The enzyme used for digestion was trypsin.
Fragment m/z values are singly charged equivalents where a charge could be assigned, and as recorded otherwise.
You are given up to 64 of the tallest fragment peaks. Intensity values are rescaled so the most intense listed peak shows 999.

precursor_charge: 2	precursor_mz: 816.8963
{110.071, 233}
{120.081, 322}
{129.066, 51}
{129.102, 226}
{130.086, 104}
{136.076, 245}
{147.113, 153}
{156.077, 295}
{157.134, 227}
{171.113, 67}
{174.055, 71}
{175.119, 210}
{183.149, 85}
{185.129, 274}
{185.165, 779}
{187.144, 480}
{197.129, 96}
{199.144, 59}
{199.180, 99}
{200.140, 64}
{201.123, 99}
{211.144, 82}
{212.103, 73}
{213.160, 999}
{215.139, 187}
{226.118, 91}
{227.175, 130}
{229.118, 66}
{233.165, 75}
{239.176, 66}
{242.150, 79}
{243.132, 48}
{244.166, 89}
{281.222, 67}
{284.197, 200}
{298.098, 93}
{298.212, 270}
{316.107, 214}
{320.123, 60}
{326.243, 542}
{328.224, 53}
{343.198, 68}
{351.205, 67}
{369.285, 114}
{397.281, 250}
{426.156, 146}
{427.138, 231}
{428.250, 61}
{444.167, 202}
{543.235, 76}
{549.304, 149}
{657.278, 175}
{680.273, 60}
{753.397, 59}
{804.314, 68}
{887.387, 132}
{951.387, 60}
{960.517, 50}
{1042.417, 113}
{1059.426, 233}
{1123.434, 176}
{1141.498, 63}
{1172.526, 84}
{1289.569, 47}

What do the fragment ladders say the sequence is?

The neutral mass of the precursor (m/z 816.8963, 2+) is 1631.778 Da.

From the C-terminus, the y series, with water plus one proton (19.018) as its origin:
y1 156.077: +137.059 = H
y2 316.107: +160.030 = C(+57.02)
y3 444.167: +128.060 = Q
y4 543.235: +99.068 = V
y5 657.278: +114.043 = N
y6 804.314: +147.036 = M(+15.99)
y7 951.387: +147.073 = F
y9 1123.434: +172.047 = tentatively D + G, order unknown
Subtract the last y ion from the whole peptide (MH+): 509.35 = residues left unassigned

b series, read from the N-terminus, starting from a proton (1.007):
b2 213.160: +212.153 = tentatively L/I + V, order unknown
b3 326.243: +113.083 = L/I
b4 397.281: +71.038 = A

The complement of y 1123.434 lies 113.08 from b 397.281: L/I

From these steps alone: [212.153 Da]LAL[172.047 Da]FM[+15.9949]NVQC[+57.0215]H. L = Leu or Ile.

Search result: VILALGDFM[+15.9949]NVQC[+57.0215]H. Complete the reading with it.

The gap of 212.153 is VI, calculated 212.152.
The gap of 172.047 is GD, calculated 172.048.
The whole peptide comes to 1631.780 Da, against 1631.778 measured.

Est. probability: 0.99
Annotation: imm H = 110.071; imm F = 120.081; y1 = 156.077; int. LA-CO = 157.134; int. LG = 171.113; int. LA = 185.129; a2 = 185.165; int. IL-CO = 199.180; b2 = 213.160; int. IL = 227.175; int. ALG = 242.150; y2-H2O = 298.098; int. ILA = 298.212; y2 = 316.107; int. GDF = 320.123; b3 = 326.243; a4 = 369.285; b4 = 397.281; y3-H2O = 426.156; y3-NH3 = 427.138; y3 = 444.167; y4 = 543.235; y5 = 657.278; y6 = 804.314; y7-CH4SO = 887.387; y7 = 951.387; y9-CH4SO = 1059.426; y9 = 1123.434